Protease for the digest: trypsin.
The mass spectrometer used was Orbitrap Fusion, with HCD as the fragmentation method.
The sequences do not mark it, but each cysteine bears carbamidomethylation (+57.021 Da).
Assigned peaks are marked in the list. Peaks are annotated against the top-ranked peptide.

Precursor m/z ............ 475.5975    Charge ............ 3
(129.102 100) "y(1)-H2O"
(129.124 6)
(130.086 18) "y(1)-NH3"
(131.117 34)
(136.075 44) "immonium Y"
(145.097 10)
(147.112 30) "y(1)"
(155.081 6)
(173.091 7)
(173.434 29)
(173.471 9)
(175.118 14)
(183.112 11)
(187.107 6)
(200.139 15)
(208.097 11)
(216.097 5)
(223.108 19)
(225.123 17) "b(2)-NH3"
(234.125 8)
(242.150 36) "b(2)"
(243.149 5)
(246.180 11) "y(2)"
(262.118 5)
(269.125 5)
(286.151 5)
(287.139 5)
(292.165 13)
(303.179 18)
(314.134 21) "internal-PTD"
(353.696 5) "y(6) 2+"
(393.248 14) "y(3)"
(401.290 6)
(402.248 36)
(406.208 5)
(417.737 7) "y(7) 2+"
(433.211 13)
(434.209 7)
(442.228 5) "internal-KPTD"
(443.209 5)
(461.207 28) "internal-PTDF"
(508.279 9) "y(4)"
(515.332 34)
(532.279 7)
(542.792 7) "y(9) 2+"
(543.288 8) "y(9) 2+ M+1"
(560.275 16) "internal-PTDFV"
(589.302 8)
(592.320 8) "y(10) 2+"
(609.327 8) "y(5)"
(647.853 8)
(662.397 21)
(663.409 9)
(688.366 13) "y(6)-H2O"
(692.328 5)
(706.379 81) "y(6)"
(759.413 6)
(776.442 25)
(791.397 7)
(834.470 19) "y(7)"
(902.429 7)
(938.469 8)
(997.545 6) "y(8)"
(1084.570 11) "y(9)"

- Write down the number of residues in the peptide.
  Residue count: 12.

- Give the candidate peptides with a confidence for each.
  - LQVSYKPTDFVK (high)

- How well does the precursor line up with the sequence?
  Using the theoretical m/z of 475.5976, one obtains an error of -0.3 ppm.

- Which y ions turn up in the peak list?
  y1, y2, y3, y4, y5, y6, y7, y8, y9 and y10.